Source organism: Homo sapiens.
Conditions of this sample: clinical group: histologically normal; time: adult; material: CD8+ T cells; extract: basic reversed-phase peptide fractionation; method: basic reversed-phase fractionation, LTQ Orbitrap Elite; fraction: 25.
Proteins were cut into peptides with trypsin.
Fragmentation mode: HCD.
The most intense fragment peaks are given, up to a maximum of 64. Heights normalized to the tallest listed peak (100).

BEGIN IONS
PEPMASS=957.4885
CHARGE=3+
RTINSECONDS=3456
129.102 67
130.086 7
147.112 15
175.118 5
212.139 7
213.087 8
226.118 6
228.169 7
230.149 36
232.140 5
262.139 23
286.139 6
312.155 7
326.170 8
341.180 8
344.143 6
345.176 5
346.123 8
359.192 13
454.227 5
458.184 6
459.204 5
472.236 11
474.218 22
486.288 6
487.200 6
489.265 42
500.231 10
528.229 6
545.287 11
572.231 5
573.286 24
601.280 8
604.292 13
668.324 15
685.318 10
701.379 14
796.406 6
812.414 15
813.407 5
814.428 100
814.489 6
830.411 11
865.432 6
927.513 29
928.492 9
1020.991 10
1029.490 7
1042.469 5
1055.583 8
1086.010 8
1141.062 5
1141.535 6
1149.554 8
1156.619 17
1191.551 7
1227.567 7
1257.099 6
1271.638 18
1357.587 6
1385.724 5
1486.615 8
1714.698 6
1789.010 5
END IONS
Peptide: TKEDVKEPDVSEELDTKLPLDGGLDK - high
Modifications: none | Formula: C123H204N30O48 | Monoisotopic mass: 2869.4444 Da | Share of listed intensity explained: 66% | Bond coverage: 11 of 25 | Species: Homo sapiens | Residues whose order the peaks leave open: T1-K2, E7-K17, P19-L20, G22-L24
Peaks accounted for:
ion	m/z
y1	147.112
y2	262.139
y5	489.265
y6	604.292
y8	814.428
y9	927.513
b2	230.149
b3	359.192
b4	474.218
b5	573.286
b6	701.379
y1-H2O	129.102
y1-NH3	130.086
y5-NH3	472.236
y21-NH3^2	1141.062
b2-H2O	212.139
b3-H2O	341.180
b7-H2O	812.414
PD internal	213.087
VK internal	228.169
LDG internal	286.139
PDV internal	312.155
PLD internal	326.170
EDV internal	344.143
DTK internal	345.176
SEE internal	346.123
SEEL internal	459.204
EELD internal	487.200
PDVSE internal	528.229